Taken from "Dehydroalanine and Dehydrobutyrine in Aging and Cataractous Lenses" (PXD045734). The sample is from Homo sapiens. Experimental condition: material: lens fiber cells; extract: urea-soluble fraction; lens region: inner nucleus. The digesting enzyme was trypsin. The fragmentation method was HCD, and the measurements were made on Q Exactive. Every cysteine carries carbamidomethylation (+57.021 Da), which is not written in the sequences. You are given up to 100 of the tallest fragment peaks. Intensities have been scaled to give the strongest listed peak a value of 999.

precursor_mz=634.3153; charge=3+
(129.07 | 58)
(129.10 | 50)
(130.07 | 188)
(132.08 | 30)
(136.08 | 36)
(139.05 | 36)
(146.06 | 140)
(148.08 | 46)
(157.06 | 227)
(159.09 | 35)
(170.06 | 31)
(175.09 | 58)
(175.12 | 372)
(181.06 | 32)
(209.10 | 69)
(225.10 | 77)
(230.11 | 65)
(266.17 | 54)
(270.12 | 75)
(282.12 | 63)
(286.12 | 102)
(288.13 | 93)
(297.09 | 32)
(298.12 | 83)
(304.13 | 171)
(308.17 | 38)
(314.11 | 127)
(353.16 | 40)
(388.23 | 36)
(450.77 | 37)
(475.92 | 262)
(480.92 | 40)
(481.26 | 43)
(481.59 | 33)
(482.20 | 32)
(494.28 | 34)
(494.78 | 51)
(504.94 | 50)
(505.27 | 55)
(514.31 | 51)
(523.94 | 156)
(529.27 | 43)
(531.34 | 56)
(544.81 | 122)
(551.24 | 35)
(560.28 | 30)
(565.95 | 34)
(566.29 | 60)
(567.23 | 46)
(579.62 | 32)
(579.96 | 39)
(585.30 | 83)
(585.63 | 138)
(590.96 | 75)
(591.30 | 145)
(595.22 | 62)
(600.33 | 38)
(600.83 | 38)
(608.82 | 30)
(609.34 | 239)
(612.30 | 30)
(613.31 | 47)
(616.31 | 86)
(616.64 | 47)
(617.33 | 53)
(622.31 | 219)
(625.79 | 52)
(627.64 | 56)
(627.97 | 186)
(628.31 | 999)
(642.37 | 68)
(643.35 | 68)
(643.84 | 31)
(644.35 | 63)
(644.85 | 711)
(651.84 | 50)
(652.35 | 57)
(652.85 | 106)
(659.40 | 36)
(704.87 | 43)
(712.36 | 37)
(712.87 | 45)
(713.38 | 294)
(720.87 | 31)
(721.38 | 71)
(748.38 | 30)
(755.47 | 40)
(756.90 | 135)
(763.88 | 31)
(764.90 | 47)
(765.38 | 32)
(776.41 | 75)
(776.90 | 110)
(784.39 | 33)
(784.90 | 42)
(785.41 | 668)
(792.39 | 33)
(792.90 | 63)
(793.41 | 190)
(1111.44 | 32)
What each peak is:
m/z 175.12: y1 +R
m/z 531.34: y4 +SIR
m/z 266.17: y4^2
m/z 617.33: y10^2
m/z 652.85: y11^2 +A
m/z 721.38: y12^2 +H
m/z 764.90: y13^2 +S
m/z 793.41: y14^2 +G
m/z 529.27: y14^3
m/z 591.30: y15^3 +W
m/z 642.37: y5-H2O
m/z 643.35: y5-NH3
m/z 608.82: y10-NH3^2
m/z 643.84: y11-H2O^2
m/z 712.87: y12-NH3^2
m/z 298.12: b2-H2O
m/z 288.13: a2
m/z 628.31: precursor-H2O^3
m/z 282.12: internal-GSH
m/z 353.16: internal-GSHA
m/z 159.09: imm(W)
Likeliest peptide: EWGSHAPTFQ[Deamidated]VQ[Deamidated]SIRR [80%]
Measured neutral mass: 1899.924 Da